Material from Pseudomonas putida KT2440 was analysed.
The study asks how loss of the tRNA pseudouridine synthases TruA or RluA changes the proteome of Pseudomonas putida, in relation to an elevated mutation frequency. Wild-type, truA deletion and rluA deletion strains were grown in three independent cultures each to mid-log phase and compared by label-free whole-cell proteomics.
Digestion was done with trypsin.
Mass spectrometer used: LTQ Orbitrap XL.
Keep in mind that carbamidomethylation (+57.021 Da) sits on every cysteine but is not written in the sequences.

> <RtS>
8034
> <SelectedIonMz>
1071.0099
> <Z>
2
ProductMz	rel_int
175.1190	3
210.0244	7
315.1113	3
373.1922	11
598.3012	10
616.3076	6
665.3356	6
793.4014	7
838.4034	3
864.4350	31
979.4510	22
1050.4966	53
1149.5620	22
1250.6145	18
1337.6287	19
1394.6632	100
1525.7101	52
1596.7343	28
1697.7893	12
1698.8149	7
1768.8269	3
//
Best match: VLCATAMGSTVADAQQQAYR [99%]
PTMs: only the fixed ones
Monoisotopic mass: 2140.0041 Da
Precursor error: +0.5 ppm
Bonds covered: 14 of 19
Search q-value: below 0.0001
Species: Pseudomonas putida
Observed mass: 2140.005 Da
Residues the ladder does not order: V1-C3, Q16-Y19
Annotated peaks: 175.1190 = y1 | 373.1922 = b3 | 598.3012 = b6-H2O | 616.3076 = b6 | 665.3356 = y5 | 793.4014 = y6 | 864.4350 = y7 | 979.4510 = y8 | 1050.4966 = y9 | 1149.5620 = y10 | 1250.6145 = y11 | 1337.6287 = y12 | 1394.6632 = y13 | 1525.7101 = y14 | 1596.7343 = y15 | 1697.7893 = y16 | 1768.8269 = y17